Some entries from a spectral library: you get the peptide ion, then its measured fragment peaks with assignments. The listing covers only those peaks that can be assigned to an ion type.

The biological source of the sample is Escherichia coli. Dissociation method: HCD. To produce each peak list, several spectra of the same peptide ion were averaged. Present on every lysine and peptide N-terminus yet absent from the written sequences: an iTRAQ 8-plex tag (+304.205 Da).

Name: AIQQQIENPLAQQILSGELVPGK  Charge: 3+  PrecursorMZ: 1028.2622
	[101.072, 6] imm(Q)
	[183.151, 9] internal-PL-CO
	[200.105, 6] internal-AQ
	[211.146, 8] internal-PL
	[214.157, 4] internal-IQ-CO
	[242.152, 4] internal-IQ
	[244.095, 3] internal-EN
	[257.127, 10] internal-QQ
	[274.105, 4] internal-SGE
	[282.184, 7] internal-PLA
	[305.212, 7] whole tag
	[325.190, 4] internal-NPL
	[328.164, 7] internal-AQQ
	[370.213, 4] internal-IQQ
	[376.250, 16] b1
	[387.191, 5] internal-LSGE
	[410.244, 7] internal-PLAQ
	[451.319, 13] y1
	[489.335, 14] b2
	[493.803, 7] y7-NH3^2
	[508.341, 5] y2
	[538.304, 8] internal-PLAQQ
	[605.395, 100] y3
	[617.395, 10] b3
	[704.465, 14] y4
	[817.551, 5] y5
	[873.515, 17] b5
	[986.600, 13] b6
	[1003.617, 7] y7
	[1090.649, 6] y8
	[1115.644, 15] b7
	[1203.732, 6] y9
	[1212.670, 3] b8-NH3
	[1229.689, 35] b8
	[1510.865, 8] b11
How sure: 99%

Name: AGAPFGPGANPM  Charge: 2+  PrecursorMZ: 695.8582
	[104.054, 4] imm(M)
	[212.104, 12] internal-GPG
	[226.119, 11] internal-GAP
	[247.112, 100] y2
	[283.143, 4] internal-ANP
	[302.153, 5] internal-PFG
	[305.211, 16] whole tag
	[340.163, 16] internal-PGAN
	[376.248, 21] b1
	[433.270, 21] b2
	[476.315, 17] a3
	[504.307, 64] b3
	[720.436, 8] a5
	[748.430, 17] b5
	[805.452, 30] b6
	[959.538, 6] b8
	[1030.572, 5] b9
	[1144.611, 8] b10
How sure: 99%

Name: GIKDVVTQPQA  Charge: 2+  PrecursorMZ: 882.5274
	[101.072, 8] imm(Q)
	[200.103, 19] y2-H2O
	[201.088, 18] y2-NH3
	[218.114, 26] y2
	[298.141, 19] y3-NH3
	[305.211, 24] whole tag
	[315.167, 100] y3
	[362.232, 21] b1
	[425.217, 8] y4-H2O
	[447.321, 8] a2
	[475.318, 19] b2
	[561.361, 32] b5^2
	[610.894, 33] b6^2
	[652.414, 21] b7-H2O^2
	[661.421, 17] b7^2
	[716.440, 15] b8-H2O^2
	[725.446, 31] b8^2
	[1022.647, 22] b4
	[1121.717, 15] b5
	[1220.785, 14] b6
	[1303.809, 8] b7-H2O
	[1449.899, 15] b8
	[1450.882, 7] b8+i
How sure: 99%

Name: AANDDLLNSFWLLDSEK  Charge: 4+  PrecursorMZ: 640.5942
	[102.056, 23] imm(E)
	[159.092, 100] imm(W)
	[189.088, 7] internal-SE-CO
	[201.124, 8] internal-DL-CO
	[202.084, 13] internal-NS
	[207.113, 7] internal-SF-CO
	[217.083, 8] internal-SE
	[228.135, 10] internal-LN
	[229.119, 9] internal-DL
	[235.109, 7] internal-SF
	[305.211, 28] whole tag
	[334.156, 9] internal-FW
	[349.152, 15] internal-NSF
	[376.249, 52] b1
	[447.288, 23] b2
	[451.318, 84] y1
	[561.330, 10] b3
	[562.348, 8] y2-H2O
	[580.361, 14] y2
	[667.393, 25] y3
	[676.359, 10] b4
	[782.421, 33] y4
	[791.385, 81] b5
	[895.506, 17] y5
	[904.468, 45] b6
	[1008.581, 7] y6
	[1017.553, 12] b7
How sure: 99%